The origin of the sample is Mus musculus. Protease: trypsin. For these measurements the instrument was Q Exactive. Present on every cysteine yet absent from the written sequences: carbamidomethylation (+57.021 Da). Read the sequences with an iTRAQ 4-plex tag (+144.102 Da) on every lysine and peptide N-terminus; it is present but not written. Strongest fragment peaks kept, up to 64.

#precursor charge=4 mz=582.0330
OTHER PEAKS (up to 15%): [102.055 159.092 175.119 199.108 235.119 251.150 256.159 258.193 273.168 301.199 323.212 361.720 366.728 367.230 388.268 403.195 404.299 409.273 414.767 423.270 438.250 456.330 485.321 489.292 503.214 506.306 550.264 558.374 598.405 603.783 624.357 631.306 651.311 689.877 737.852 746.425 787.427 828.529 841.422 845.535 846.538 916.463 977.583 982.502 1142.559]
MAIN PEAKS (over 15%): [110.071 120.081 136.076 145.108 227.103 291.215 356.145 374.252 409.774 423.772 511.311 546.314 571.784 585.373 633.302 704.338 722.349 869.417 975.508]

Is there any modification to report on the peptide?
Yes, the peptide carries oxidation on M15.

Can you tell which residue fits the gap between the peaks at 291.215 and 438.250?
The match is methionine (M) with oxidation: gap 147.035, residue mass 147.035.

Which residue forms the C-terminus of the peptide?
Lysine, i.e. K.

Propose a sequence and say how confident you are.
1. EEFTAFLHPEEFEHM(+15.99)K	almost certain

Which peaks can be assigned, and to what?
291.215 y1+, 438.250 y2+, 603.783 y8++, 403.195 b2+, 550.264 b3+, 651.311 b4+, 722.349 b5+, 869.417 b6+, 982.502 b7+, 737.852 b11++, 374.252 y2-CH4SO+, 511.311 y3-CH4SO+, 787.427 y5-CH4SO+, 916.463 y6-CH4SO+, 1142.559 y8-CH4SO+, 571.784 y8-CH4SO++, 633.302 b4-H2O+, 841.422 a6+, 356.145 internal-PEE, 503.214 internal-PEEF, 102.055 E immonium, 110.071 H immonium, 120.081 F immonium, 145.108 whole tag

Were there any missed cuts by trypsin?
Count: 0.

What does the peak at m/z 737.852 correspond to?
The peak at m/z 737.852 comes from b11++, that is, the first 11 residues (EEFTAFLHPEE), charge 2+.

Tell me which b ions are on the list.
b2, b3, b4, b5, b6, b7 and b11.